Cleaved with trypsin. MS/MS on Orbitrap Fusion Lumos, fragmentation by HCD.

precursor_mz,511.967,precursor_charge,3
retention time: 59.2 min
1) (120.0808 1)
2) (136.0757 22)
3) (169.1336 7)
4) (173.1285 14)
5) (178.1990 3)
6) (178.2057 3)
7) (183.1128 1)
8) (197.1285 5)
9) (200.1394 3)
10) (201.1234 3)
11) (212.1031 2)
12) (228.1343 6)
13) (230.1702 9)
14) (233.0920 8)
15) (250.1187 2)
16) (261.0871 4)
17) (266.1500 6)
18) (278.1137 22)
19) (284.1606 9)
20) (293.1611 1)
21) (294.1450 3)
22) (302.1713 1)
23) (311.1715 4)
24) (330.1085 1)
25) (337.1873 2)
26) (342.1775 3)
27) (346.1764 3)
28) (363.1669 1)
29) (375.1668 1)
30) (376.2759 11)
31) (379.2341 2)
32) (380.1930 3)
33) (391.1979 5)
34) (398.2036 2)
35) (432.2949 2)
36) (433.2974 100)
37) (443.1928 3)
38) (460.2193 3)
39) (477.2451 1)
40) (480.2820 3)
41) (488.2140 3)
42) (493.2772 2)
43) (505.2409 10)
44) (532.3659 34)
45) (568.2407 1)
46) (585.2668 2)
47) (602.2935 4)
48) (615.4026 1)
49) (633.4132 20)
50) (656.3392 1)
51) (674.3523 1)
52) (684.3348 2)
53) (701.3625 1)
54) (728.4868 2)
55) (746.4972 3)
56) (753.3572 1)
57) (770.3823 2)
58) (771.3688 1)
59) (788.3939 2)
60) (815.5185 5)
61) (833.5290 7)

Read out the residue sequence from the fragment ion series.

The uncharged mass of the precursor at m/z 511.967 (3+) is 1532.879 Da.

y ions: C-terminus first, starting mass water plus a proton (19.018):
y1 376.2759: +357.2581 = K(+229.16)
y2 433.2974: +57.0215 = G
y3 532.3659: +99.0685 = V
y4 633.4132: +101.0473 = T
y5 746.4972: +113.0840 = L/I
y6 833.5290: +87.0318 = S
What is left from the last y ion to MH+: 700.36 = a stretch of undetermined residues

b series, N-terminal end first, starting from the mass of a proton (1.007):
b2 278.1137: +277.1064 = a gap consistent with N + Y
b3 391.1979: +113.0842 = L/I
b4 505.2409: +114.0430 = N
b5 602.2935: +97.0526 = P
b6 701.3625: +99.0690 = V
b7 788.3939: +87.0314 = S

The steps fix <gap 277.1064>LNPVSLTVGK[+229.1629], where a mass stands for residues that they leave open. Read L as L or I.

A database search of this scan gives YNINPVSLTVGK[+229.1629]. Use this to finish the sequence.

- YN: calculated 277.106, observed 277.1064
The peptide's calculated mass is 1532.877 Da.

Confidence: 99%
Labelled peaks:
136.08: Imm-Y
169.13: int. PV-CO
173.13: int. SL-CO
183.11: int. SL-H2O
197.13: int. PV
200.14: int. NI-CO
201.12: int. SL
212.10: int. NP
228.13: int. NI
230.17: tag ion
250.12: a2
261.09: b2-NH3
266.15: int. PVS-H2O
278.11: b2
284.16: int. PVS
302.17: int. SLT
311.17: int. NPV
342.18: int. NIN
376.28: y1
391.20: b3
398.20: int. NPVS
433.30: y2
477.25: a4
488.21: b4-NH3
505.24: b4
532.37: y3
585.27: b5-NH3
602.29: b5
615.40: y4-H2O
633.41: y4
684.33: b6-NH3
701.36: b6
728.49: y5-H2O
746.50: y5
770.38: b7-H2O
771.37: b7-NH3
788.39: b7
815.52: y6-H2O
833.53: y6